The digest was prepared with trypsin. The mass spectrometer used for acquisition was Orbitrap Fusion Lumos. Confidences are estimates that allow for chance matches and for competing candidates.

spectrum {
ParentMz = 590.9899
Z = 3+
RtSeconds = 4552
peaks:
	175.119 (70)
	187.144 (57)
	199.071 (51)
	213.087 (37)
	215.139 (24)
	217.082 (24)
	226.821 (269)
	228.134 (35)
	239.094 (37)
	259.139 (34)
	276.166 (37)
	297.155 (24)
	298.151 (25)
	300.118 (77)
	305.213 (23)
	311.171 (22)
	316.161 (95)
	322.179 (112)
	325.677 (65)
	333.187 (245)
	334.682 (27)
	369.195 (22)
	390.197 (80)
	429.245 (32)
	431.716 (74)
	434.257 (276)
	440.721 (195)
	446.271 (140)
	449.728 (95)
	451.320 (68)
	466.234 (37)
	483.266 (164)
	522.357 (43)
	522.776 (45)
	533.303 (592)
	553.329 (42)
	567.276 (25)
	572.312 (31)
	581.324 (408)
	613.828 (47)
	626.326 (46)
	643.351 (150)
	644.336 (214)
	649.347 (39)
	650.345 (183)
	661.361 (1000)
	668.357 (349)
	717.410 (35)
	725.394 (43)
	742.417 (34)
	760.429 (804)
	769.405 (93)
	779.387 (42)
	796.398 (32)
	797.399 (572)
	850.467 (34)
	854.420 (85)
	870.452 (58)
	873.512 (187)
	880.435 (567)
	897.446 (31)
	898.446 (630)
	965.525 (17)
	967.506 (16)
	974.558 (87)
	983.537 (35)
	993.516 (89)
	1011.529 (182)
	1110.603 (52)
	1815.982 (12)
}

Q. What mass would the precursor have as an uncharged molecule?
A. M = (m/z − 1.00728) × 3 = 1769.948 Da.

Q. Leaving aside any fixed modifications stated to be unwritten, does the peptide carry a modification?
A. The answer is yes: a TMTpro tag on the N-terminus.

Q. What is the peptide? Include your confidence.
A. [TMTpro]-EFSETLVQSLGTR
Posterior probability: 99%
Not ruled out: none

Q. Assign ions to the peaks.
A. 175.119: y1, 187.144: int(TL-CO), 199.071: int(SE-H2O), 215.139: int(TL), 217.082: int(SE), 228.134: int(VQ), 259.139: y2-NH3, 276.166: y2, 305.213: tag ion, 316.161: y3-NH3, 322.179: y6-H2O^2+, 333.187: y3, 429.245: y4-NH3, 434.257: b1, 446.271: y4, 533.303: y5, 553.329: a2, 581.324: b2, 643.351: y6-H2O, 644.336: y6-NH3, 650.345: b3-H2O, 661.361: y6, 668.357: b3, 742.417: y7-H2O, 760.429: y7, 769.405: a4, 779.387: b4-H2O, 797.399: b4, 870.452: a5, 873.512: y8, 880.435: b5-H2O, 898.446: b5, 974.558: y9, 983.537: a6, 993.516: b6-H2O, 1011.529: b6, 1110.603: b7

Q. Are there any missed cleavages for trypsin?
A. Missed cleavages: none.

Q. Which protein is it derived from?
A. Cell division inhibitor SULA (sulA, Q6ML18), residues 232 to 244.

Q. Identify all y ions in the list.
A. y1, y2, y3, y4, y5, y6, y7, y8 and y9.